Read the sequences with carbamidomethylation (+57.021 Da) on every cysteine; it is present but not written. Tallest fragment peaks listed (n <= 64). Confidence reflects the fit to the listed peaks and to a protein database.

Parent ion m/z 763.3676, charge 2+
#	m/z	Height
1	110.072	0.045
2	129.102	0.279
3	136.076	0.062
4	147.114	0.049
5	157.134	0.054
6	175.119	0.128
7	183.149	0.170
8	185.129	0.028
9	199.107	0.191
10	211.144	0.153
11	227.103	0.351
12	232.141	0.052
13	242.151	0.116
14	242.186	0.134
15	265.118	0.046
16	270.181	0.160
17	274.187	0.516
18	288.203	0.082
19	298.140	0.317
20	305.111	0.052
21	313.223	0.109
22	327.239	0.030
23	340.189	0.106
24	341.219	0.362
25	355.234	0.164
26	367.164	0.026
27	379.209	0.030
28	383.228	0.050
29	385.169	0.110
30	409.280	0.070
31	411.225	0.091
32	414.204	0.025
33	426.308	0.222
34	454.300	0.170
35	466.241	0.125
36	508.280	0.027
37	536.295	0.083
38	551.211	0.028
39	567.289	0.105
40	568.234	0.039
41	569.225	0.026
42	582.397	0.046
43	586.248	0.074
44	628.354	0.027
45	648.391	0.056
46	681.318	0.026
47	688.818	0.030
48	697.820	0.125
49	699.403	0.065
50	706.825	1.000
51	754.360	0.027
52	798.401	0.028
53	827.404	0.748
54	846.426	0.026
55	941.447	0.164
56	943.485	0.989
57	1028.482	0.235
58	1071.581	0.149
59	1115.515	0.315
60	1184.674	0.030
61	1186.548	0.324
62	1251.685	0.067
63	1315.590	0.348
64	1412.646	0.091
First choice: IPEASSNPYTSFGR
Estimated confidence: almost certain
Calculated mass: 1524.7209 Da; Matched intensity: 56%; Bond coverage: 12 of 13; Protein: Ubiquilin-like protein (PSYICH_LOCUS4420, A0A9P0GA81); Taxon: Psylliodes chrysocephalus; Precursor neutral mass: 1524.721 Da; Order taken from the database: P8-Y9
Ions assigned: [(136.076, "Y immonium"), (175.119, "y1"), (183.149, "a2"), (199.107, "PE-CO internal"), (211.144, "b2"), (227.103, "PE internal"), (232.141, "y2"), (265.118, "YT internal"), (298.140, "PEA internal"), (340.189, "b3"), (379.209, "y3"), (383.228, "a4"), (385.169, "PEAS internal"), (411.225, "b4"), (414.204, "y7²⁺"), (466.241, "y4"), (567.289, "y5"), (586.248, "PEASSN internal"), (681.318, "b7-H2O"), (697.820, "y13-H2O²⁺"), (706.825, "y13²⁺"), (754.360, "precursor-H2O²⁺"), (827.404, "y7"), (941.447, "y8"), (1028.482, "y9"), (1115.515, "y10"), (1186.548, "y11"), (1315.590, "y12"), (1412.646, "y13")]

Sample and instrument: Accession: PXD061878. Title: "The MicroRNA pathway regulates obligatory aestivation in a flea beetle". Sample from Psylliodes chrysocephalus. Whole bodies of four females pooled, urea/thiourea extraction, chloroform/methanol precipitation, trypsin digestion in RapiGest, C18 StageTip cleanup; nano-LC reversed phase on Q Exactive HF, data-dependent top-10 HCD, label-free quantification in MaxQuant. The sample: material: whole body, adult females (pool of 4). Cleaved with trypsin. These are HCD spectra.